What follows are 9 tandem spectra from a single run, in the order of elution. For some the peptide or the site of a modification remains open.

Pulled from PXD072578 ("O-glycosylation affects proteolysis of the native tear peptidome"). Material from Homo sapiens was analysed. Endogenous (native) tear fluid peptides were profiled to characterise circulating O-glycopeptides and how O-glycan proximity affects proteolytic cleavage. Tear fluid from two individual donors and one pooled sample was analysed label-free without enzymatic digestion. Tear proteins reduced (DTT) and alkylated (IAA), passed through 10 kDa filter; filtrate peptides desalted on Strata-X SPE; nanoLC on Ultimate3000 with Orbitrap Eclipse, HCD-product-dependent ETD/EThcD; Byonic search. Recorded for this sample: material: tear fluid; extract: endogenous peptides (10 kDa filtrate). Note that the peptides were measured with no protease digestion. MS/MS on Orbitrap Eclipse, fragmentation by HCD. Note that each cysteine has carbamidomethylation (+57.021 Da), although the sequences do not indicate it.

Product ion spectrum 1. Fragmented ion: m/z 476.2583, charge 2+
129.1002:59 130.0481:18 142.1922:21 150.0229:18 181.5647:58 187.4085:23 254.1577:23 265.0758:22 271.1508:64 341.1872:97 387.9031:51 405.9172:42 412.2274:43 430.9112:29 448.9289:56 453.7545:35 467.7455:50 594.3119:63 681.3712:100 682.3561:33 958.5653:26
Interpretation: unassigned

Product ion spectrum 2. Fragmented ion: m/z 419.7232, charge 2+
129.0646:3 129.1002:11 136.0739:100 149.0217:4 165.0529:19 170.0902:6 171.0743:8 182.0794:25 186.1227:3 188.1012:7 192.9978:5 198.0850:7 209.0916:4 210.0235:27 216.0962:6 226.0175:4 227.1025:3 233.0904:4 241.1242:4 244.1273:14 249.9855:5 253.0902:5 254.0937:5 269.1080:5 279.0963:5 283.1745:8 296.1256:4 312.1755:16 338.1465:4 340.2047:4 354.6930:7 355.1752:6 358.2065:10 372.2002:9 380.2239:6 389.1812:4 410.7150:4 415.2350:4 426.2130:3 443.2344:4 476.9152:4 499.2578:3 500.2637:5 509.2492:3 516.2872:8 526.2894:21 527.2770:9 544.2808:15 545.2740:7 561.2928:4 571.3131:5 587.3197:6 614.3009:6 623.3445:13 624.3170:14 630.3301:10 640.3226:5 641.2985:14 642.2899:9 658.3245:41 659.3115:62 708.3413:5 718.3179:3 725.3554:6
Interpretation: no reliable match

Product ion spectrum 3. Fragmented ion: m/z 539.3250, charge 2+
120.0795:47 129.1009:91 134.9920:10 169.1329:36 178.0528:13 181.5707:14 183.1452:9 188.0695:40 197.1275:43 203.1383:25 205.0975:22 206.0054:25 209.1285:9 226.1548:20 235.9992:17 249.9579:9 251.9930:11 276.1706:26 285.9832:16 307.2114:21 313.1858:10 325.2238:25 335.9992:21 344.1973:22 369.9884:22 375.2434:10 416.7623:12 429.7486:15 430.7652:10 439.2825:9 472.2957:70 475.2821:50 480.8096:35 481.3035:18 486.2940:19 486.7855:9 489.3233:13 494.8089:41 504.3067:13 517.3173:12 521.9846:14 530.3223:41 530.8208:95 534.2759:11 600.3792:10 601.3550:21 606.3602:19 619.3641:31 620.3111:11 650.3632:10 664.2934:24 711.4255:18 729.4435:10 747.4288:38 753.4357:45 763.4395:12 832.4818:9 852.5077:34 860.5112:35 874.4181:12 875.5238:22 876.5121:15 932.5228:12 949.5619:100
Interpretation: no peptide assigned

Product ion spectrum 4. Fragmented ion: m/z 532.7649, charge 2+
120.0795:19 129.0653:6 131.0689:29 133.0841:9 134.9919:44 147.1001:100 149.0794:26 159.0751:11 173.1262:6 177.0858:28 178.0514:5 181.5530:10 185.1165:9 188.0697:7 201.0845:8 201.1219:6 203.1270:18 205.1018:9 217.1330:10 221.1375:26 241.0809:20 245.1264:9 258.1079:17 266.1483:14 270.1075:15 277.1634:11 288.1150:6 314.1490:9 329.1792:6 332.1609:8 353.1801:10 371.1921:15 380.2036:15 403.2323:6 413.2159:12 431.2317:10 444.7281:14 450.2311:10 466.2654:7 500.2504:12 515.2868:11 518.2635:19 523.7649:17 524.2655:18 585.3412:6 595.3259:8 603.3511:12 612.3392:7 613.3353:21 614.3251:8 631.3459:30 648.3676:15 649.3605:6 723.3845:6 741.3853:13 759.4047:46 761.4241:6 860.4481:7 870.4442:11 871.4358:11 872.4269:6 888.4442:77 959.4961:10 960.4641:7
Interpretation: FPSVSLQEAS (prob. 90%); alternatively PFSVSLQEAS (prob. 5%)
Bonds covered: 8 of 9
Taxon: Homo sapiens
Order not shown by the fragments: F1-P2
Fragment matches, assuming the first: imm. F (120.08), y2-H2O (159.08), y2 (177.09), a2 (217.13), b2 (245.13), y3-H2O (288.12), b3-H2O (314.15), b3 (332.16), int(LQE-H2O) (353.18), int(LQE) (371.19), a4 (403.23), b4-H2O (413.22), b4 (431.23), b5-H2O (500.25), b5 (518.26), prec-H2O++ (523.76), prec-H2O++ 13C (524.27), a6 (603.35), int(PSVSLQ) (612.34), b6-H2O (613.34), b6 (631.35), b7-H2O (741.39), b7 (759.40), a8 (860.45), b8-H2O (870.44), b8-NH3 (871.44), b8 (888.44), b9 (959.50)

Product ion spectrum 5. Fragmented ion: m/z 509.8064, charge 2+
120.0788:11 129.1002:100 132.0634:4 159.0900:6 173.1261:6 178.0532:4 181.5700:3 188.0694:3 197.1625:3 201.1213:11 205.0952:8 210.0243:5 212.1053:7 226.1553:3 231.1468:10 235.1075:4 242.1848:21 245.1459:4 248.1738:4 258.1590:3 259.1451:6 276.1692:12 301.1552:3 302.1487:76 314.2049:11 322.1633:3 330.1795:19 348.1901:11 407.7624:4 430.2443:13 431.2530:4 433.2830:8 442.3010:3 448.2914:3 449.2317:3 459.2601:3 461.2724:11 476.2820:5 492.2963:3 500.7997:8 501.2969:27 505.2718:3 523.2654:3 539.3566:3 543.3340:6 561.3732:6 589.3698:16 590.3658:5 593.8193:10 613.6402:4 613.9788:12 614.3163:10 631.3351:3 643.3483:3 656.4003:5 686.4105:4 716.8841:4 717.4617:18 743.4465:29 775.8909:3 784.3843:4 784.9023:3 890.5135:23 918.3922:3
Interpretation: unknown
Seems to contain ions of: KFSLLKPW (2+), giving y1 (205.10), b2 (276.17), y2 (302.15), y3 (430.24), b5 (589.37), b6 (717.46), y6 (743.45), y7 (890.51)

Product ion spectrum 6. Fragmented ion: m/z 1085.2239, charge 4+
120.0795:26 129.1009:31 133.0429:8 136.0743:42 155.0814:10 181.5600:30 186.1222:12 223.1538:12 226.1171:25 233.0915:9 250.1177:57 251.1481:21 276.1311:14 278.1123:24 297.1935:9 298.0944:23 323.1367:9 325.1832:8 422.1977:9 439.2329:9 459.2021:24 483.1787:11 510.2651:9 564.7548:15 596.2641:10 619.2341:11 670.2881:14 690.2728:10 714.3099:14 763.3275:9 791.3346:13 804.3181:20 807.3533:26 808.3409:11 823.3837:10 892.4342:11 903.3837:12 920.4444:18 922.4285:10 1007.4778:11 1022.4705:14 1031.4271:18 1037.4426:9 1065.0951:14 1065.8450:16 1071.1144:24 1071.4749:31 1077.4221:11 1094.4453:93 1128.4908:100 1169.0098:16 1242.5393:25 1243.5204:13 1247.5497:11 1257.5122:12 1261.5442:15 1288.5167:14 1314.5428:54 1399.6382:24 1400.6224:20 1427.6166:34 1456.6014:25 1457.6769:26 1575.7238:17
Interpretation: no peptide assigned

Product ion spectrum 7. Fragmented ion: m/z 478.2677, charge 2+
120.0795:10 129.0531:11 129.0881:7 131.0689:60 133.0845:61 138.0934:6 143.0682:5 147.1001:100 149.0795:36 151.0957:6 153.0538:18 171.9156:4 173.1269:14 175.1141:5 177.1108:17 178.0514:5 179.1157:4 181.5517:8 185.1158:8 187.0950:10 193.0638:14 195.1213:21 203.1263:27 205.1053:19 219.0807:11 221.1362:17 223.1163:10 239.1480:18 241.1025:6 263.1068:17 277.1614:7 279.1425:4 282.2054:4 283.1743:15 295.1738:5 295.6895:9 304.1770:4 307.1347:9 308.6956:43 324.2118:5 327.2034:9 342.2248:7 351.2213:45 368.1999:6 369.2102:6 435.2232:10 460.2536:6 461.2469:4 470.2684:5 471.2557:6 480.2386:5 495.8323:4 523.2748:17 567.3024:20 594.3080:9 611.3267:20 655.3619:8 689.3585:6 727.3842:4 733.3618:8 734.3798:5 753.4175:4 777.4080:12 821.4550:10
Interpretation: no reliable match

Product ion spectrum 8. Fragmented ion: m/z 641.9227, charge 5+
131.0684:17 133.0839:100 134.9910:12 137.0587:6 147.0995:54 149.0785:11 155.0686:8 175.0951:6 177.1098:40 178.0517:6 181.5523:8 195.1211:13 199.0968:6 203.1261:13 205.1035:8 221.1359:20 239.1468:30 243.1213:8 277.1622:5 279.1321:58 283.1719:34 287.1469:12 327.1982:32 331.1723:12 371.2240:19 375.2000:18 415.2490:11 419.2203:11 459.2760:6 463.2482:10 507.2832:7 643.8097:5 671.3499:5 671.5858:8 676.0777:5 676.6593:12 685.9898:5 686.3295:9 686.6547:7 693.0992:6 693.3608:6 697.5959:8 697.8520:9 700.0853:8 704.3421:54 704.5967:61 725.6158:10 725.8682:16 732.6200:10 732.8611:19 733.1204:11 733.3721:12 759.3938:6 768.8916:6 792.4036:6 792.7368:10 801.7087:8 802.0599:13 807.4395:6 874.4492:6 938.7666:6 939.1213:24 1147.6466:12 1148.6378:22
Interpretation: not identified

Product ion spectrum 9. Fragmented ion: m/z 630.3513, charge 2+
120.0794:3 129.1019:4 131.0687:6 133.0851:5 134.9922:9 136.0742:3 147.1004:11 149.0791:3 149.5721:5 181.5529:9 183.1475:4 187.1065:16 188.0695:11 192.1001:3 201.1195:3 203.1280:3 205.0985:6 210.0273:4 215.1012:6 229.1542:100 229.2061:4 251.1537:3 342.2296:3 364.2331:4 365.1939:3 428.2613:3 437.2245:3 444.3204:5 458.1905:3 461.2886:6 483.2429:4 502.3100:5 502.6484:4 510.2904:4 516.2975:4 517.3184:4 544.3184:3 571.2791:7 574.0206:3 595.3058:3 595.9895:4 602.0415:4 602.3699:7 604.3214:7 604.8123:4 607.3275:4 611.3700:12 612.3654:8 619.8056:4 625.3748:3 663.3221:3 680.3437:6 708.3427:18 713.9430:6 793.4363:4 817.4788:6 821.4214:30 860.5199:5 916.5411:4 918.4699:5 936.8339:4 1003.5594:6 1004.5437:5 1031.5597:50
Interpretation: DVENLHLPLPL (prob. 95%)
Bonds covered: 7 of 10
Taxon: Bos taurus
Order not shown by the fragments: D1-V2, E3-N4, P10-L11
Fragment matches: a2 (187.11), b2 (215.10), y2 (229.15), int(LH) (251.15), int(NLH) (365.19), b4 (458.19), int(LHLP) (461.29), b5 (571.28), a6 (680.34), b6 (708.34), b7 (821.42), b8 (918.47), a9 (1003.56), b9 (1031.56)